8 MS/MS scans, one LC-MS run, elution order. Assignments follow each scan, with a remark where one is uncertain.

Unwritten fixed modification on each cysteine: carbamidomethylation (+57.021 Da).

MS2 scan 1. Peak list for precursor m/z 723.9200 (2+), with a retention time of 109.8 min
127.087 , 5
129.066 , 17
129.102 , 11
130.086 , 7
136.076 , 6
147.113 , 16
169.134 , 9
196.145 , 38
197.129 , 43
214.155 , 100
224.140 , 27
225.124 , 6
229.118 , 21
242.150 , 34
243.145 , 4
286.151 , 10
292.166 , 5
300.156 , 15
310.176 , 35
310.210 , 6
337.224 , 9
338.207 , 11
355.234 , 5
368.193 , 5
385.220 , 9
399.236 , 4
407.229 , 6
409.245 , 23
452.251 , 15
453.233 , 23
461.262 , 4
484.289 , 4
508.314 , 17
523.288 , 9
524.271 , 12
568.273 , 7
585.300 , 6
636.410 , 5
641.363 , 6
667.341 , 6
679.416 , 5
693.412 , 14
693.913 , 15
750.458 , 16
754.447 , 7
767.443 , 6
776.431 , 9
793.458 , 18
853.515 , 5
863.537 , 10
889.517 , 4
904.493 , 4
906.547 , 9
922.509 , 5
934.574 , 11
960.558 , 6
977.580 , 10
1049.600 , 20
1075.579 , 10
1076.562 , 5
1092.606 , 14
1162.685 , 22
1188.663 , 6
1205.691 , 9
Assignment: QIIDAINK(carb)VVYK
Estimated probability: 0.90
Annotated peaks: 214.155 [a(2)]; 310.176 [y(2)]; 242.150 [b(2)]; 224.140 [b(2)-H2O]; 453.233 [b(4)-NH3]; 409.245 [y(3)]; 229.118 [internal ID]; 793.458 [y(6)]; 508.314 [y(4)]; 147.113 [y(1)]; 452.251 [b(4)-H2O]; 300.156 [internal IDA]; 1092.606 [y(9)]; 524.271 [b(5)-NH3]; 338.207 [b(3)-NH3]; 129.102 [y(1)-H2O]; 286.151 [internal NK(carb)]; 1075.579 [y(9)-NH3]; 977.580 [y(8)]; 385.220 [internal NK(carb)V]; 776.431 [y(6)-NH3]; 906.547 [y(7)]; 337.224 [b(3)-H2O]; 523.288 [b(5)-H2O]; 1205.691 [y(10)]; 130.086 [y(1)-NH3]; 136.076 [Y immonium]; 1188.663 [y(10)-NH3]; 225.124 [b(2)-NH3]; 960.558 [y(8)-NH3]; 355.234 [b(3)]; 679.416 [y(5)]; 922.509 [b(8)-NH3]; 292.166 [y(2)-H2O]; 484.289 [internal NK(carb)VV]; 889.517 [y(7)-NH3]; 399.236 [internal INK(carb)]; 461.262 [b(8)-H2O++]

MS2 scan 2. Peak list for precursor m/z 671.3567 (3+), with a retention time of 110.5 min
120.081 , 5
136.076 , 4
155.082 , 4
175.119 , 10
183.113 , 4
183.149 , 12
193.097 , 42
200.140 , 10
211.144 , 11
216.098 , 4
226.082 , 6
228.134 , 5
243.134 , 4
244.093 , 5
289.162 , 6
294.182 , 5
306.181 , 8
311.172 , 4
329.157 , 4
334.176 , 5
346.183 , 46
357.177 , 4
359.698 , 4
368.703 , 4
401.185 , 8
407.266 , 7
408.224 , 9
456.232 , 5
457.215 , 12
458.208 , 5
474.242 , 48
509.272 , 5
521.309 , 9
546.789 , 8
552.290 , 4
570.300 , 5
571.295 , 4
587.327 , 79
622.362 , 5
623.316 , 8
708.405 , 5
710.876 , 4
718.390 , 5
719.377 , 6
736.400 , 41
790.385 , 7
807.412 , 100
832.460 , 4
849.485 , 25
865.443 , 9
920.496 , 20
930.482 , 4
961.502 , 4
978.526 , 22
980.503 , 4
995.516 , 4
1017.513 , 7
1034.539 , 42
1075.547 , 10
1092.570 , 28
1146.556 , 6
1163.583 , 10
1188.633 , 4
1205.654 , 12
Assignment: unidentified

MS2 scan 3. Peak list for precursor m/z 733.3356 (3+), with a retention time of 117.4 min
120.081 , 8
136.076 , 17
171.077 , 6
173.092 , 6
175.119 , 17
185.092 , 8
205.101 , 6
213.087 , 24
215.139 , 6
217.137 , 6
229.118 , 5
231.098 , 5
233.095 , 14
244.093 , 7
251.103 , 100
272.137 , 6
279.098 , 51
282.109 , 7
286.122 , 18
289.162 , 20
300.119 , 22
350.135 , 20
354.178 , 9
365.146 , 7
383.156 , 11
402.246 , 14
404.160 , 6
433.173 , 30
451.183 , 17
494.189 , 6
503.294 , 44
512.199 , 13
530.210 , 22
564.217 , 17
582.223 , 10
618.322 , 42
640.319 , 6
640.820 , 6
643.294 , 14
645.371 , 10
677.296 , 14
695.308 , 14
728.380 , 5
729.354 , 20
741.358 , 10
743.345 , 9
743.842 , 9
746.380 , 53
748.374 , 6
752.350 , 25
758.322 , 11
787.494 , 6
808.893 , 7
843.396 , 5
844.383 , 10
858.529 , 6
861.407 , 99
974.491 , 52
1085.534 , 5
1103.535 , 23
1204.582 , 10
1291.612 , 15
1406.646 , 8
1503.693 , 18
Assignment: DYATMLPDSTEIDQDTINR
Estimated probability: 0.99
Annotated peaks: 251.103 [a(2)]; 861.407 [y(7)]; 746.380 [y(6)]; 974.491 [y(8)]; 279.098 [b(2)]; 503.294 [y(4)]; 618.322 [y(5)]; 433.173 [b(4)-H2O]; 752.350 [y(13)++]; 213.087 [internal PD]; 1103.535 [y(9)]; 530.210 [internal PDSTE]; 300.119 [internal PDS]; 350.135 [b(3)]; 289.162 [y(2)]; 729.354 [y(6)-NH3]; 1503.693 [y(13)]; 564.217 [b(5)-H2O]; 136.076 [Y immonium]; 451.183 [b(4)]; 175.119 [y(1)]; 1291.612 [y(11)]; 677.296 [b(6)-H2O]; 233.095 [internal TM]; 402.246 [y(3)]; 643.294 [internal PDSTEI]; 695.308 [b(6)]; 844.383 [y(7)-NH3]; 1204.582 [y(10)]; 582.223 [b(5)]; 743.842 [y(13)-NH3++]; 743.345 [y(13)-H2O++]; 1406.646 [y(12)]; 185.092 [internal PD-CO]; 282.109 [internal PDS-H2O]; 808.893 [y(14)++]; 244.093 [internal DQ]; 205.101 [internal TM-CO]; 215.139 [internal TI]; 272.137 [y(2)-NH3]; 173.092 [internal AT]; 843.396 [y(7)-H2O]; 229.118 [internal ID]; 231.098 [internal TE]

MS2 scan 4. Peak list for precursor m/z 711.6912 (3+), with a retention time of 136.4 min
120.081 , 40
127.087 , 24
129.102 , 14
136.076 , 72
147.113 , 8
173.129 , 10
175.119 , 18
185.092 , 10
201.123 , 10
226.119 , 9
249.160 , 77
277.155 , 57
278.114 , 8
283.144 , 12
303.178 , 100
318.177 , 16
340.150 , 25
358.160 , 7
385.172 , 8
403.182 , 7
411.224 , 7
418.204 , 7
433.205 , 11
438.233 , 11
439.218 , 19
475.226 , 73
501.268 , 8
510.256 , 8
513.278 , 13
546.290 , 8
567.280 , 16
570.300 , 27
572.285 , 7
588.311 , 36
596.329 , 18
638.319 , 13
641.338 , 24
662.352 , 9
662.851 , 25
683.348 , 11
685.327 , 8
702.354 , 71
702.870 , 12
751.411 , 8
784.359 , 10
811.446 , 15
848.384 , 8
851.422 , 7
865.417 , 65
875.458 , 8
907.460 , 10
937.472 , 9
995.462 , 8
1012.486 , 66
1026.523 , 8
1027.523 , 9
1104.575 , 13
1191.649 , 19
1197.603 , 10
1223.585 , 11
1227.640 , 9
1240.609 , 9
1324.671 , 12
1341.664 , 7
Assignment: IYLSDSLTGK(carb)FYNIGDQR
Estimated probability: 0.90
Annotated peaks: 303.178 [y(2)]; 249.160 [a(2)]; 475.226 [y(4)]; 136.076 [Y immonium]; 702.354 [y(6)]; 1012.486 [y(8)]; 865.417 [y(7)]; 277.155 [b(2)]; 120.081 [F immonium]; 588.311 [y(5)]; 570.300 [y(5)-H2O]; 175.119 [y(1)]; 1223.585 [y(10)-NH3]; 201.123 [internal LS]; 173.129 [internal LS-CO]; 1240.609 [y(10)]; 685.327 [y(6)-NH3]; 995.462 [y(8)-NH3]; 875.458 [b(8)-H2O]; 278.114 [internal YN]; 848.384 [y(7)-NH3]; 403.182 [internal LSDS]; 1341.664 [y(11)]; 418.204 [y(3)]

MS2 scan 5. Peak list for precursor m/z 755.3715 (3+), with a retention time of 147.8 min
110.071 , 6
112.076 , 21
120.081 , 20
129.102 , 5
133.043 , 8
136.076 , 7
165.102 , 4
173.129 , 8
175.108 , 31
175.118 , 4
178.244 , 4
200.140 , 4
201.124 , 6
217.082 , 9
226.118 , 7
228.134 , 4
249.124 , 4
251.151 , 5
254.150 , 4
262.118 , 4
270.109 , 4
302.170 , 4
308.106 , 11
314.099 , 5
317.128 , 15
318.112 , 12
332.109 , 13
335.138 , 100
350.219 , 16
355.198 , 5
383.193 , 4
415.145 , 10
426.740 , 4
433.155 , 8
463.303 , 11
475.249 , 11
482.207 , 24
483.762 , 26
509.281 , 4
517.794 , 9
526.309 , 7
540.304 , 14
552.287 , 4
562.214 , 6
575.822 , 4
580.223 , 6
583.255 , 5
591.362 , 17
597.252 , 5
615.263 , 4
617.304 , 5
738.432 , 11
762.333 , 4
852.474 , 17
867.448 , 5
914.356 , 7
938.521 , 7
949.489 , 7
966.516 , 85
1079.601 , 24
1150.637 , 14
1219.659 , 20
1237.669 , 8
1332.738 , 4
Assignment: no peptide assigned

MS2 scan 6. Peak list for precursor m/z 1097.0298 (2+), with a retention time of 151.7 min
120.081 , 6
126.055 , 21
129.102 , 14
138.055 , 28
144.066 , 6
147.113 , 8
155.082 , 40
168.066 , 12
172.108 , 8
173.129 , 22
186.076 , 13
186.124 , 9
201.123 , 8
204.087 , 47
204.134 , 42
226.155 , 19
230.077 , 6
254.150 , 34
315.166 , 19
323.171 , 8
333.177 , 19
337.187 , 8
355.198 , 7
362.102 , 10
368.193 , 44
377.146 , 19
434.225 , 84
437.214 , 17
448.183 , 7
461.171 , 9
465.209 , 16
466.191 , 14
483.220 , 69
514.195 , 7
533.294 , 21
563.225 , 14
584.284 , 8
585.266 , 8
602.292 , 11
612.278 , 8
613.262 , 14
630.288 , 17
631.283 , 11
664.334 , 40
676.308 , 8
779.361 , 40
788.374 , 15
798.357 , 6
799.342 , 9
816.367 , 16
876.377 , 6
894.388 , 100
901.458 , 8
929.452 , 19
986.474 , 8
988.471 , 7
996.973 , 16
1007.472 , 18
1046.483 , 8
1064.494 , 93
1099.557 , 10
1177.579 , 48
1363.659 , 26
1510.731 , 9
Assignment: SLPGVNDFWLGIN(deam)DMVTEGK
Estimated probability: 0.99
Annotated peaks: 894.388 [y(8)]; 1064.494 [y(10)]; 434.225 [y(4)]; 483.220 [internal PGVND]; 1177.579 [y(11)]; 368.193 [internal PGVN]; 204.134 [y(2)]; 155.082 [internal PG]; 779.361 [y(7)]; 664.334 [y(6)]; 254.150 [internal PGV]; 1363.659 [y(12)]; 173.129 [a(2)]; 533.294 [y(5)]; 333.177 [y(3)]; 377.146 [internal NDF]; 315.166 [y(3)-H2O]; 1007.472 [y(9)]; 630.288 [internal PGVNDF]; 996.973 [y(18)++]; 563.225 [internal NDFW]; 129.102 [y(1)-H2O]; 362.102 [internal N(deam)DM]; 461.171 [internal N(deam)DMV]; 1510.731 [y(13)]; 186.124 [y(2)-H2O]; 337.187 [b(4)-H2O]; 201.123 [b(2)]; 1046.483 [y(10)-H2O]; 147.113 [y(1)]; 355.198 [b(4)]; 230.077 [internal ND]; 120.081 [F immonium]; 876.377 [y(8)-H2O]

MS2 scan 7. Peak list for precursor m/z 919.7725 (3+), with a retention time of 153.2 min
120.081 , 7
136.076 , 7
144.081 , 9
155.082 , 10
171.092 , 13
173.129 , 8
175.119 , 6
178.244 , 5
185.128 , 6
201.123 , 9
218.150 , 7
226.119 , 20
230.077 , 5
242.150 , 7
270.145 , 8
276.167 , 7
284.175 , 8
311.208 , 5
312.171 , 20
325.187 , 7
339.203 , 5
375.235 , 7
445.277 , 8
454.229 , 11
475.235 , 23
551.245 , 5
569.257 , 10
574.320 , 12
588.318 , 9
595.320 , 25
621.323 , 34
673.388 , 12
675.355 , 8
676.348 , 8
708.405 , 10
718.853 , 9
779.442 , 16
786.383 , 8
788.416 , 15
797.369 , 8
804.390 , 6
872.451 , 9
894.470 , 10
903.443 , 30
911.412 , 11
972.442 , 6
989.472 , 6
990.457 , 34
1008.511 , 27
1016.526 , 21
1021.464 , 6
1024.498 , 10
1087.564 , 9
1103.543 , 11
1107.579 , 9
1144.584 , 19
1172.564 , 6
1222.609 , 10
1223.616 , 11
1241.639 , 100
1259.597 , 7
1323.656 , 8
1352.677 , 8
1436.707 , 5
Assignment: LASAVDAMDFINDATDVNDALGYVTR
Estimated probability: 0.99
Annotated peaks: 1008.511 [y(9)]; 595.320 [y(5)]; 779.442 [y(7)]; 1223.616 [y(11) isotope]; 708.405 [y(6)]; 1222.609 [y(11)]; 894.470 [y(8)]; 1107.579 [y(10)]; 1323.656 [y(12)]; 276.167 [y(2)]; 375.235 [y(3)]; 325.187 [b(4)-H2O]; 120.081 [F immonium]; 136.076 [Y immonium]; 242.150 [internal ALG]; 175.119 [y(1)]; 1021.464 [b(10)]; 185.128 [b(2)]

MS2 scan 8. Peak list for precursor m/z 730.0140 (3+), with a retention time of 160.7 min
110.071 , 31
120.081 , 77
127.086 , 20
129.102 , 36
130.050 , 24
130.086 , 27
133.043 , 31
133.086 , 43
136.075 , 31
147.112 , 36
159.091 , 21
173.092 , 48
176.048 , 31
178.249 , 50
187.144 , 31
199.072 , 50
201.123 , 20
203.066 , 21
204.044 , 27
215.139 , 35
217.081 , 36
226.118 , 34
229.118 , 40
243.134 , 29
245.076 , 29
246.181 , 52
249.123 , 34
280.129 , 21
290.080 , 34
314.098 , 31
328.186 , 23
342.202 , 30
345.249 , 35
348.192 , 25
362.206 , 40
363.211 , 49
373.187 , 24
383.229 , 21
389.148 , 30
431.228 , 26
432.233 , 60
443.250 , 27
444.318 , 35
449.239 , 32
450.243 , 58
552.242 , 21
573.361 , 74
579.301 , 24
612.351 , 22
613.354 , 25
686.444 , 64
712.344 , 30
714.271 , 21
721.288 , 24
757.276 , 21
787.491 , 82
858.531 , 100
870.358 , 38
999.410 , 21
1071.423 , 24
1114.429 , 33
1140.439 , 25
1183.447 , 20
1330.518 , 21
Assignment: unidentified

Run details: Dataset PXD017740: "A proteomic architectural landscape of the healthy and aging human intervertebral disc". The sample originates from Homo sapiens. Spatial proteomics of human lumbar intervertebral discs from a young and an aged cadaver, sampling 11 locations (outer and inner annulus fibrosus, nucleus pulposus and transition zone) across three disc levels to build a reference proteome and describe age-related changes. Sample conditions: material: intervertebral disc; extract: 4M guanidine hydrochloride extract, tryptic peptides; fraction: high pH reversed-phase fraction 2. Digestion enzyme: trypsin. For these measurements the instrument was Orbitrap Fusion Lumos and fragmentation was done by HCD.